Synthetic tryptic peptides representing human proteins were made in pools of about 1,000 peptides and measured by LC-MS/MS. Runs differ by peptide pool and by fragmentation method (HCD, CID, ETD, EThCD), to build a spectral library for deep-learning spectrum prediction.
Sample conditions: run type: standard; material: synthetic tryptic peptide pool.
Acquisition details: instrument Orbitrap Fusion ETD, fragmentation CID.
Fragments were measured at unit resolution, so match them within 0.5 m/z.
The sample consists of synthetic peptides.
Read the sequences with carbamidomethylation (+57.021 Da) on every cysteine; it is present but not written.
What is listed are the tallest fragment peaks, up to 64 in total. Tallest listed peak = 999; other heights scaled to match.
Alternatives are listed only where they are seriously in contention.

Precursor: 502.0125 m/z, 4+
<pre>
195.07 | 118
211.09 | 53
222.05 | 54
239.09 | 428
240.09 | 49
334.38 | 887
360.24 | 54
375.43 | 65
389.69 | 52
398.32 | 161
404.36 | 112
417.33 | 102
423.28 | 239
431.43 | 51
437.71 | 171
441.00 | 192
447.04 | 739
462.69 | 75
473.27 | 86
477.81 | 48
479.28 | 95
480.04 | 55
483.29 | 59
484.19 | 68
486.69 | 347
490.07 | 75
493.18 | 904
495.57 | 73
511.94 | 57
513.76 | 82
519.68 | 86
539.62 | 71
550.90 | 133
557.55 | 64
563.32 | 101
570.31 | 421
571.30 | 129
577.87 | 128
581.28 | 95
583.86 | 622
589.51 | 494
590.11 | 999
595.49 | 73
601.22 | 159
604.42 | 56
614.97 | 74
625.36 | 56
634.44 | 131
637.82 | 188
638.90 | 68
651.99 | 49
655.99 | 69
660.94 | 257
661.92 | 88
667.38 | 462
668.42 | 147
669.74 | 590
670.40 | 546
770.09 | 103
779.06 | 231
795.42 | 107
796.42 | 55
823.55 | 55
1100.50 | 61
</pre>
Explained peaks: 360.24 (y3 +VNK), 473.27 (y4 +L), 570.31 (y5 +P), 667.38 (y6 +P), 334.38 (y6++), 795.42 (y8 +GA), 604.42 (y12++), 779.06 (y15++ +PHD), 519.68 (y15+++), 590.11 (y17+++ +PL), 239.09 (b2 +TH), 404.36 (b11+++), 634.44 (b12++ +G), 423.28 (b12+++), 669.74 (b13++ +A), 447.04 (b13+++), 479.28 (b14+++ +P), 823.55 (b16++ +PL), 483.29 (y10-H2O++), 770.09 (y15-H2O++), 625.36 (b12-H2O++), 660.94 (b13-H2O++), 211.09 (a2), 398.32 (y8++ or b11-H2O+++), 571.30 (y5 isotope), 668.42 (y6 isotope), 796.42 (y8 isotope)
Likeliest peptide: THPLPHDSHTSGAPPLVNK
Assignment confidence: firm, 99%
Modifications: none | Molecular formula: C88H137N27O27 | Theoretical neutral mass: 2004.0177 Da | Precursor mass error: +1.6 ppm | Share of listed intensity explained: 54% | Backbone bonds with an ion: 9 of 18 | Precursor neutral mass: 2004.021 Da